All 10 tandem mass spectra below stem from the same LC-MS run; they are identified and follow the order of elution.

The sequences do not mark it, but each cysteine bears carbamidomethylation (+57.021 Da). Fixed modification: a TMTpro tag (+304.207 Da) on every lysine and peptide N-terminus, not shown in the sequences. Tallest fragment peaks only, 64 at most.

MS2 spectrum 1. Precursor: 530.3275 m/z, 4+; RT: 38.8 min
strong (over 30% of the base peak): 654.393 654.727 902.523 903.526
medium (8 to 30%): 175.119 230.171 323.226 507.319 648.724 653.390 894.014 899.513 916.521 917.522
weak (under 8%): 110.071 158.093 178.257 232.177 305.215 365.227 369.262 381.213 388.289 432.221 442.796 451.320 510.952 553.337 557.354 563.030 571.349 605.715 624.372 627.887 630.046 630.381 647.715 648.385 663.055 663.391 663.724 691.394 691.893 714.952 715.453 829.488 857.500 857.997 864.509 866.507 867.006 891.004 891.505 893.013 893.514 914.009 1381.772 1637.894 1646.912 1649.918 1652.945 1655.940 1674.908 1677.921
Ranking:
1. KFEQLKQER, probability 0.90
Intensity explained: 15%
Order taken from the database: none
Explained peaks:
158.093  y1-NH3
175.119  y1
305.215  tag ion
369.262  b1++
432.221  y3
442.796  b2++
507.319  b3++
553.337  y6++
563.030  b6+++
571.349  b4++
605.715  b7+++
627.887  b5++
648.724  b8+++
691.394  y8++
691.893  y8++ 13C
1381.772  y8

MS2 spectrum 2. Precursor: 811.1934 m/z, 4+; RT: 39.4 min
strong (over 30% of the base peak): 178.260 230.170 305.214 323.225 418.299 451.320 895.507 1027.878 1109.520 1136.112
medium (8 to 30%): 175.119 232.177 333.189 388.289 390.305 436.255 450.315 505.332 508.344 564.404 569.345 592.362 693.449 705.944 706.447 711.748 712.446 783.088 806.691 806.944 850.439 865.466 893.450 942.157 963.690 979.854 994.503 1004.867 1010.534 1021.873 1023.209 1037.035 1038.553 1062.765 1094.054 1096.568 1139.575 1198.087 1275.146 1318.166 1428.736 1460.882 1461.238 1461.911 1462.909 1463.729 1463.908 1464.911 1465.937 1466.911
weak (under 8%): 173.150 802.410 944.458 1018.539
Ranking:
1. LSSGSEEDKKEEDSDEIK, probability 0.99
Intensity explained: 39%
Order taken from the database: G4-E6, K9-E11, S14-D15
Explained peaks:
305.214  tag ion
390.305  a1
418.299  b1
451.320  y1
505.332  b2
564.404  y2
592.362  b3
693.449  y3
711.748  y10+++
783.088  b13+++
806.691  prec-H2O++++
806.944  prec-H2O++++ 13C
850.439  b15+++
865.466  b6
893.450  b16+++
895.507  y5
942.157  y17+++
994.503  b7
1010.534  y6
1109.520  b8
1139.575  y7
1275.146  b15++

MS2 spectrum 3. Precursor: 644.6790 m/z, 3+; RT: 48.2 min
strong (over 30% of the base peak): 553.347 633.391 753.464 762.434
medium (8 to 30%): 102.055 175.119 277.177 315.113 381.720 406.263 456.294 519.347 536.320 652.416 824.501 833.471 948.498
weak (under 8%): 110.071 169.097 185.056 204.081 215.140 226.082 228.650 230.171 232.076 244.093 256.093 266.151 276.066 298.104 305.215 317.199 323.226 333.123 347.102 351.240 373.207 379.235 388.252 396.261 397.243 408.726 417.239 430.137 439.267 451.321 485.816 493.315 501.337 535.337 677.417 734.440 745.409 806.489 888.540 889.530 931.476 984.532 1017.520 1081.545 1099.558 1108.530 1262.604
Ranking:
1. TLNEADCATVPPAIR, probability 0.99
Intensity explained: 81%
Order taken from the database: P12-I14
Explained peaks:
102.055  immonium E
169.097  PA internal
175.119  y1
204.081  CA-CO internal
226.082  NE-H2O internal
228.650  y4++
232.076  CA internal
244.093  NE internal
266.151  PPA internal
276.066  DC internal
277.177  y5++
305.215  tag ion
315.113  CAT-H2O internal
333.123  CAT internal
347.102  ADC internal
379.235  PPAI internal
406.263  b1
439.267  y4-NH3
456.294  y4
501.337  b2-H2O
519.347  b2
536.320  y5-NH3
553.347  y5
633.391  b3
652.416  y6
734.440  a4
745.409  b4-NH3
753.464  y7
762.434  b4
806.489  y8-H2O
824.501  y8
833.471  b5
931.476  b6-NH3
948.498  b6
984.532  y9
1081.545  y10-H2O
1099.558  y10
1108.530  b7
1262.604  b9-H2O

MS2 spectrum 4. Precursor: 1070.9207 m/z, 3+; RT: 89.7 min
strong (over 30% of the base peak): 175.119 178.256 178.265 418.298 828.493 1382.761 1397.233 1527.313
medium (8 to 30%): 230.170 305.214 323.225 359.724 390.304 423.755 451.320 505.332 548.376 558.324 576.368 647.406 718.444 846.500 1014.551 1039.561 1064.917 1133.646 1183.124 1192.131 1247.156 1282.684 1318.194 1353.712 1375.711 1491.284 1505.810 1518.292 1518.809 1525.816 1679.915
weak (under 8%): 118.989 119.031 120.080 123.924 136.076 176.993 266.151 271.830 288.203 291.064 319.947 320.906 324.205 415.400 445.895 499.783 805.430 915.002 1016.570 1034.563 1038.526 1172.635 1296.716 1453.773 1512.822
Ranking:
1. LSAAAQSTVYAFSARPLTGGEPVSLGSLR, probability 0.99
Intensity explained: 59%
Order taken from the database: S7-V9, A11-R15, P16-L17, T18-G19, G20-E21, P22-S27
Explained peaks:
120.080  immonium F
136.076  immonium Y
175.119  y1
288.203  y2
305.214  tag ion
390.304  a1
418.298  b1
505.332  b2
548.376  a3
576.368  b3
647.406  b4
718.444  b5
828.493  y8
846.500  b6
915.002  b15++
1014.551  y10
1016.570  b8-H2O
1039.561  y20++
1064.917  prec-H2O+++
1133.646  b9
1172.635  y12
1183.124  y23++
1192.131  b21++
1247.156  y24++
1282.684  y25++
1296.716  b10
1318.194  y26++
1353.712  y27++
1382.761  y14
1397.233  y28++
1453.773  b27-NH3++
1518.809  b28++
1679.915  y17-NH3

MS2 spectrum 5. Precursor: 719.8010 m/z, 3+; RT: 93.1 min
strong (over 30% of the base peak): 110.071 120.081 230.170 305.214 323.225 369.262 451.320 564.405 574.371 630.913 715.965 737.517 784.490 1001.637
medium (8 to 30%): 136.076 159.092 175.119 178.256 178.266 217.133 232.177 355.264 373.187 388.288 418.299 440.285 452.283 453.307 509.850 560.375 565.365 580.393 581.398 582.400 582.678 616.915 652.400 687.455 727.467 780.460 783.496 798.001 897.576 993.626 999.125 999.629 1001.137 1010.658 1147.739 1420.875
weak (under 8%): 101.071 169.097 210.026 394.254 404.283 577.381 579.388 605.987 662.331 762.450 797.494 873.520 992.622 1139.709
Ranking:
1. KPALELLGYLK, probability 0.99
Intensity explained: 55%
Order taken from the database: P2-A3
Explained peaks:
136.076  immonium Y
169.097  PA internal
305.214  tag ion
369.262  b1++
451.320  y1
453.307  b3++
509.850  b4++
564.405  y2
565.365  b5-H2O++
574.371  b5++
630.913  b6++
687.455  b7++
715.965  b8++
727.467  y3
737.517  b1
784.490  y4
797.494  b9++
798.001  b9++ 13C
897.576  y5
993.626  y6-NH3
1010.658  y6
1139.709  y7
1147.739  b5
1420.875  y10

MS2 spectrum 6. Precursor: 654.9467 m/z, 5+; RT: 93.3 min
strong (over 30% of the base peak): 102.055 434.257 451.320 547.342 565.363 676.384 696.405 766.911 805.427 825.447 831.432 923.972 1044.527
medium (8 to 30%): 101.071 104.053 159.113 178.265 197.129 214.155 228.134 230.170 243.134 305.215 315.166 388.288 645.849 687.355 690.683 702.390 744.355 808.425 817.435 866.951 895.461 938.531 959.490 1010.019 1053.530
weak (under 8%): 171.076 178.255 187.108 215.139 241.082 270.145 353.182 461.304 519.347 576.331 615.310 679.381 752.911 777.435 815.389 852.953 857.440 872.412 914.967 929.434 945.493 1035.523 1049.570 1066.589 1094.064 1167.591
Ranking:
1. ELEEISERLEEAGGATSVQIEMNK, probability 0.99
Intensity explained: 82%
Order taken from the database: I5-R8
Explained peaks:
101.071  immonium Q
102.055  immonium E
104.053  immonium M
159.113  SV-CO internal
187.108  SV internal
215.139  LE-CO internal
228.134  VQ internal
243.134  LE internal
305.215  tag ion
315.166  SVQ internal
434.257  b1
451.320  y1
519.347  a2
547.342  b2
565.363  y2
645.849  b8++
676.384  b3
679.381  y3-NH3
696.405  y3
702.390  b9++
766.911  b10++
777.435  a4
805.427  b4
808.425  y4-NH3
825.447  y4
831.432  b11++
866.951  b12++
895.461  b13++
914.967  b14-H2O++
923.972  b14++
938.531  y5
959.490  b15++
1010.019  b16++
1044.527  b17-H2O++
1049.570  y6-NH3
1053.530  b17++
1066.589  y6
1094.064  b18-H2O++

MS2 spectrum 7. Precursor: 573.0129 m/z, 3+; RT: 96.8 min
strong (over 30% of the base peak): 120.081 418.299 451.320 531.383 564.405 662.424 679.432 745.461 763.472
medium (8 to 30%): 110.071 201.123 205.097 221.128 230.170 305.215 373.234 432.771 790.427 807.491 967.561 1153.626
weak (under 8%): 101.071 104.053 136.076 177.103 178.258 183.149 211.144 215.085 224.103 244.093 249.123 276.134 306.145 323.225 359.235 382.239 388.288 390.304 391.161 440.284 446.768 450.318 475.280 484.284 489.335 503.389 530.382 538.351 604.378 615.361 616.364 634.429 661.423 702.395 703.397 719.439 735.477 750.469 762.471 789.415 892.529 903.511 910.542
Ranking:
1. LLMTFGADLK, probability 0.99
Intensity explained: 76%
Order taken from the database: none
Explained peaks:
104.053  immonium M
120.081  immonium F
177.103  FG-CO internal
205.097  FG internal
221.128  TF-CO internal
244.093  GAD internal
249.123  TF internal
276.134  FGA internal
305.215  tag ion
306.145  TFG internal
390.304  a1
391.161  FGAD internal
418.299  b1
451.320  y1
503.389  a2
531.383  b2
564.405  y2
634.429  a3
661.423  y3-H2O
662.424  b3
679.432  y3
735.477  a4
745.461  b4-H2O
750.469  y4
763.472  b4
807.491  y5
892.529  b5-H2O
910.542  b5
967.561  b6
1153.626  b8

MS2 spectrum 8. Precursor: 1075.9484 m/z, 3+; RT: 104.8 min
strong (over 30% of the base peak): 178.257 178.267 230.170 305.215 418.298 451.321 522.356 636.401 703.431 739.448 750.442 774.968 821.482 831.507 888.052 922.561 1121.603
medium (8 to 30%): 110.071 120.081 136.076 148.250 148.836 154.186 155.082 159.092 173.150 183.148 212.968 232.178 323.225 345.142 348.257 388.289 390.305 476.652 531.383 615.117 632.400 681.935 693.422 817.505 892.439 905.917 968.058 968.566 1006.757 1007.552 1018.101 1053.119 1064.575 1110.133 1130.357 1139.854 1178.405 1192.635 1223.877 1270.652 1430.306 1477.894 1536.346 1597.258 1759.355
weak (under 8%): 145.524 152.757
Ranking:
1. LLGDQKVDAILCVAGGWAGGNAK, probability 0.99
Intensity explained: 63%
Order taken from the database: G3-D4, Q5-K6
Explained peaks:
159.092  immonium W
305.215  tag ion
390.305  a1
418.298  b1
451.321  y1
522.356  y2
531.383  b2
632.400  b6++
636.401  y3
681.935  b7++
693.422  y4
703.431  b4
739.448  b8++
750.442  y5
774.968  b9++
821.482  y6
831.507  b10++
888.052  b11++
968.058  b12++
968.566  b12++ 13C
1007.552  y7
1053.119  b14++
1064.575  y8
1110.133  b16++
1121.603  y9
1192.635  y10
1477.894  b8

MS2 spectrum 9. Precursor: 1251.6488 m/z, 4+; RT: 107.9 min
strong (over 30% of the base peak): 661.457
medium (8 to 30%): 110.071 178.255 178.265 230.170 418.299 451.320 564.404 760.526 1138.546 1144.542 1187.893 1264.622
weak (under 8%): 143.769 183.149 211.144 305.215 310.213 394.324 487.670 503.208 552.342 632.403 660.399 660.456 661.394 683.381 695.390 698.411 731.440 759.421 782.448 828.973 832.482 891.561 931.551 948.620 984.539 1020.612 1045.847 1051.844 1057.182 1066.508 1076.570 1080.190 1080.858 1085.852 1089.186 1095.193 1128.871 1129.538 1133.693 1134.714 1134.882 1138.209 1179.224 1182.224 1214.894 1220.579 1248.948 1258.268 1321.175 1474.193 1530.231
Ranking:
1. LNQATVTSNRPGLFYGQCSEICGSNHSFMPIVLEMVPLK, probability 0.99
Intensity explained: 58%
Order taken from the database: N2-Q3, T7-R10, P11-L13, F14-Q17, C18-E20, C22-N25, H26-S27, F28-M29, P30-V32
Explained peaks:
110.071  immonium H
183.149  PI-CO internal
211.144  PI internal
305.215  tag ion
310.213  PIV internal
418.299  b1
451.320  y1
503.208  HSFM internal
552.342  PIVLE internal
564.404  y2
632.403  a3
660.399  b3
661.457  y3
683.381  PIVLEM internal
695.390  b10++
731.440  b4
760.526  y4
828.973  b13++
832.482  b5
891.561  y5
931.551  b6
1020.612  y6
1076.570  b17++
1095.193  b27+++
1133.693  y7
1187.893  b29+++
1264.622  b20++
1321.175  b21++
1530.231  b25++

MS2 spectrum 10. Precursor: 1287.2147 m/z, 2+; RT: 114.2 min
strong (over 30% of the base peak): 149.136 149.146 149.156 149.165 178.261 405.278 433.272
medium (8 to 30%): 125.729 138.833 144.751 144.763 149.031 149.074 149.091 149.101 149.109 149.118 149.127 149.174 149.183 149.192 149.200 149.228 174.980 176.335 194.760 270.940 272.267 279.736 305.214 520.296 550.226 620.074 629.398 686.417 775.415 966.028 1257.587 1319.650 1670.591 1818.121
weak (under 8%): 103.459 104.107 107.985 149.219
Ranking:
1. QPVGVAAIITPWNFPSAMITR, probability 0.90
Intensity explained: 25%
Order taken from the database: P2-V3, V5-T10, P11-F14, P15-A17, M18-R21
Explained peaks:
305.214  tag ion
405.278  a1
433.272  b1
520.296  y4
629.398  b3
686.417  b4
775.415  y7
1319.650  y11

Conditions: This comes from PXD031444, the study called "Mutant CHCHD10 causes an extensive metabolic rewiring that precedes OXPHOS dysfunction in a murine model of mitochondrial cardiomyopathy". The specimen is from Mus musculus. Digestion was done with trypsin. Acquisition details: instrument Orbitrap Fusion Lumos, fragmentation HCD.